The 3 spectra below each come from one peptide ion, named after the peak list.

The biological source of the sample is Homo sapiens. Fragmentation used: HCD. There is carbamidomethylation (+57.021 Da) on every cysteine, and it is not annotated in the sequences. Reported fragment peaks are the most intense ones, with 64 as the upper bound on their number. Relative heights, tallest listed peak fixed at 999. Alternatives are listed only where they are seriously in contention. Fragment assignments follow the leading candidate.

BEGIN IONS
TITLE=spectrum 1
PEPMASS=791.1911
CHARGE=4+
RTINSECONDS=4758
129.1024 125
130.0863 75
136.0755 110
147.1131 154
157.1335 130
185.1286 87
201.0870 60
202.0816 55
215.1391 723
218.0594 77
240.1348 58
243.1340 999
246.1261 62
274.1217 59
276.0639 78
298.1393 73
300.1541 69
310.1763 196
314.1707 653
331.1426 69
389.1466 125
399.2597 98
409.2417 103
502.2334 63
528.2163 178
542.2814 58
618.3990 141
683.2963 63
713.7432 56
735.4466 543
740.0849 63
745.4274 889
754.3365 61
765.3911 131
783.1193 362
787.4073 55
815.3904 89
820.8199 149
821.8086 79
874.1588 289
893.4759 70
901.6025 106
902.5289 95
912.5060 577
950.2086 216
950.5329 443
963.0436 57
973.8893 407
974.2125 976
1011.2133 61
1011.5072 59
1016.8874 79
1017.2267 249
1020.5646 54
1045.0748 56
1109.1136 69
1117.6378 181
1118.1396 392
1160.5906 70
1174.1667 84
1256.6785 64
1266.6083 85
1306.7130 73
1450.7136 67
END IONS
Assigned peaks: y1-H2O = 129.1024, y1-NH3 = 130.0863, imm. Y = 136.0755, y1 = 147.1131, AL-CO internal = 157.1335, AL internal = 185.1286, EA internal = 201.0870, a2 = 215.1391, b2 = 243.1340, CI-CO internal = 246.1261, CI internal = 274.1217, DC internal = 276.0639, ALD internal = 300.1541, y2 = 310.1763, b3 = 314.1707, LDC internal = 389.1466, y3 = 409.2417, LDCI internal = 502.2334, b5 = 542.2814, y12++ = 735.4466, y19+++ = 745.4274, y20+++ = 783.1193, a7 = 787.4073, b7 = 815.3904, y21+++ = 820.8199, y22+++ = 874.1588, y23+++ = 912.5060, y24+++ = 950.2086, y25+++ = 973.8893, y26+++ = 1016.8874, y26+++ isotope = 1017.2267, y19-NH3++ = 1109.1136, y19++ = 1117.6378, y19++ isotope = 1118.1396, y20++ = 1174.1667
Best match: LEALDCILPPTRPTDKPLRLPLQDVYK
Confidence: 99%

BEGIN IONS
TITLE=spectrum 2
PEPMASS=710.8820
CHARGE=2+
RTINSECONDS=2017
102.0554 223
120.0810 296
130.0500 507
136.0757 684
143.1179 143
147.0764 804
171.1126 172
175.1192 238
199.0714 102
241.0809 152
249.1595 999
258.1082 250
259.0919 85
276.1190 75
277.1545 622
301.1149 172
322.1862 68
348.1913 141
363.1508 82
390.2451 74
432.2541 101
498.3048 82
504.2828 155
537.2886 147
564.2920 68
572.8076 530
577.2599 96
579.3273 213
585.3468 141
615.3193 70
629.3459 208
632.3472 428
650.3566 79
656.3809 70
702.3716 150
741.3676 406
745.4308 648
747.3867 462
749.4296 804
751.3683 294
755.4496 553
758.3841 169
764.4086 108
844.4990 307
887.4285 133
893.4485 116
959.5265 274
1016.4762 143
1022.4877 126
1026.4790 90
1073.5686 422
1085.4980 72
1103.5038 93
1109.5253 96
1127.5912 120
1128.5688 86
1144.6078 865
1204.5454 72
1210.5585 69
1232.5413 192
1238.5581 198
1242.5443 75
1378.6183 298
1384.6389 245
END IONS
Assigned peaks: imm. Y = 136.0757, y1 = 175.1192, a2 = 249.1595, b2 = 277.1545, AND internal = 301.1149, b3 = 348.1913, y3 = 390.2451, y9++ = 537.2886, y10-NH3++ = 564.2920, y10++ = 572.8076, b5 = 577.2599, y5-NH3 = 615.3193, y11++ = 629.3459, y5 = 632.3472, p-NH3++ = 702.3716, y6 = 745.4308, y7 = 844.4990, y8 = 959.5265, y9 = 1073.5686, y10 = 1144.6078
Best match: YLANDVIQNSKR
Confidence: 99%

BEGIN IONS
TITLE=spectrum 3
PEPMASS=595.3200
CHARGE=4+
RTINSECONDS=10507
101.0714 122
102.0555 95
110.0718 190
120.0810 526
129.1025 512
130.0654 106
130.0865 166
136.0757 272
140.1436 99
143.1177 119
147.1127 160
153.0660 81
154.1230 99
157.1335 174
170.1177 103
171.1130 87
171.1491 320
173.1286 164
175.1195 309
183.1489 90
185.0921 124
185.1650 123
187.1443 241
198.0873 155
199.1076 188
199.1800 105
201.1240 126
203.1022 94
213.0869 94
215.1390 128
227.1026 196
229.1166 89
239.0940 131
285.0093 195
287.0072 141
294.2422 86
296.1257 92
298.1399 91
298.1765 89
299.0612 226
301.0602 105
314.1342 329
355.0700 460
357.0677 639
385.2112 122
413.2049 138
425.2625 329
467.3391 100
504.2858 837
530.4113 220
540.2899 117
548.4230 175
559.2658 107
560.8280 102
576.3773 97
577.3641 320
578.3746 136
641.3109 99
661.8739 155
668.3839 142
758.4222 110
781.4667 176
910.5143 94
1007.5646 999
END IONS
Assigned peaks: imm. E = 102.0555, imm. H = 110.0718, y1 = 175.1195, b3-H2O = 198.0873, PTD-H2O internal = 296.1257, PTD internal = 314.1342, PTDV internal = 413.2049, y3 = 425.2625, y8++ = 504.2858, y4 = 540.2899, y9++ = 560.8280, PTDVLD internal = 641.3109, y11++ = 661.8739, y5 = 668.3839, y6 = 781.4667, y7 = 910.5143, y8 = 1007.5646
Best match: GSAPTDVLDSLTTIPELKDHLR
Confidence: 90%